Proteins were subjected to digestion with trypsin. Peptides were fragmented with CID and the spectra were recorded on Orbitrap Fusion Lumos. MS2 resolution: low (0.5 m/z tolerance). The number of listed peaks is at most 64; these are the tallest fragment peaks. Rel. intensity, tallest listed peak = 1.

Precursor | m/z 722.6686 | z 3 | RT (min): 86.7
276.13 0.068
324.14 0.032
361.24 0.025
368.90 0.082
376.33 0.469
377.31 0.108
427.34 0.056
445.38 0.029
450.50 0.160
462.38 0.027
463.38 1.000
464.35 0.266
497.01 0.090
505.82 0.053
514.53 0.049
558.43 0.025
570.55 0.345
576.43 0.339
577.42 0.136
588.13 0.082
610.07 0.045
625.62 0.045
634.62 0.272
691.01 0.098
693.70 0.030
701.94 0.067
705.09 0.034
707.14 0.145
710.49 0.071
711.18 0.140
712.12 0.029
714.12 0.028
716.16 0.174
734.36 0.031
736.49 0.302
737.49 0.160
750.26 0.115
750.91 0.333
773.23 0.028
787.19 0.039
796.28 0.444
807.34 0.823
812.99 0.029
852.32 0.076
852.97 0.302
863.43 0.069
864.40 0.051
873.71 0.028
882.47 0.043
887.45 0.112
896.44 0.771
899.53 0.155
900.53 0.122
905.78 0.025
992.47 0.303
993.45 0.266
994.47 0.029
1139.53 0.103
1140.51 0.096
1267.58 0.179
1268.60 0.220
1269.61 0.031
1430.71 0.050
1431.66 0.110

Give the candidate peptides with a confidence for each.
(+229.16)-NDC(+57.02)DEEFQYC(+57.02)LSK(+229.16)
ID confidence: 99%

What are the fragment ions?
- y(1), 376.33
- y(2), 463.38
- y(3), 576.43
- y(4), 736.49
- y(4)^2+, 368.90
- y(5), 899.53
- y(5)^2+, 450.50
- y(6)^2+, 514.53
- y(7)^2+, 588.13
- b(4), 734.36
- b(5), 863.43
- b(6), 992.47
- b(6)^2+, 497.01
- b(7), 1139.53
- b(7)^2+, 570.55
- b(8), 1267.58
- b(8)^2+, 634.62
- b(9), 1430.71
- b(10)^2+, 796.28
- b(11)^2+, 852.32
- y(2)-H2O, 445.38
- y(3)-H2O, 558.43
- y(5)-NH3, 882.47
- b(9)-H2O^2+, 707.14
- y(1) iso1, 377.31
- y(2) iso1, 464.35
- y(3) iso1, 577.42
- y(4) iso1, 737.49

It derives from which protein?
Group XIIA secretory phospholipase A2 (PLA2G12A, Q9BZM1), residues 122 to 134.

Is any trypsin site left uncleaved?
No missed cleavages.

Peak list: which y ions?
y1, y2, y3, y4, y5, y6 and y7.

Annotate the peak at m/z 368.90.
At m/z 368.90: y(4)^2+, corresponding to the last 4 residues (CLSK), charge 2+.